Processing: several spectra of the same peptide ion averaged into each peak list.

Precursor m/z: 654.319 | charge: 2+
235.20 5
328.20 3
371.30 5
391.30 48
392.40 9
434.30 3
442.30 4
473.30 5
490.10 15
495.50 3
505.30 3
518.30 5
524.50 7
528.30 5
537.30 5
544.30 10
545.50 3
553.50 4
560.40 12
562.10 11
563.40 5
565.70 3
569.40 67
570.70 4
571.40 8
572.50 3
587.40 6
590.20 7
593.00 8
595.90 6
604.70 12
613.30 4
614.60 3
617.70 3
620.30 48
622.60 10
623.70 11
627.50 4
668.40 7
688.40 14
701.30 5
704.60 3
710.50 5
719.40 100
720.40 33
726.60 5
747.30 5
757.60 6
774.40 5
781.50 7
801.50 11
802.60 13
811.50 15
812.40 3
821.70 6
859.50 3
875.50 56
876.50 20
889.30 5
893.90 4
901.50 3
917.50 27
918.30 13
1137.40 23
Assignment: VAFDGVVNDPM(+15.99)K (confidence 0.99)
Molecular formula: C57H90N14O19S | Matched intensity: 68% | Source protein: AsmA family protein YhjG (yhjG, P37645) | Residues: 262-273 | Species: Escherichia coli
Annotation: 391.30 -> y3, 620.30 -> y5, 719.40 -> y6, 875.50 -> y8, 1137.40 -> y10, 569.40 -> y10(2+), 604.70 -> y11(2+), 490.10 -> b5, 688.40 -> b7, 802.60 -> b8, 917.50 -> b9, 701.30 -> y6-H2O, 801.50 -> y7-NH3, 560.40 -> y10-H2O(2+), 571.40 -> b6-H2O, 392.40 -> y3 isotope, 572.50 -> b6-H2O isotope, 720.40 -> y6 isotope, 876.50 -> y8 isotope

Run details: This sample is of Escherichia coli origin. Ion dissociation was performed by CID. Fragment tolerance: 0.5 m/z.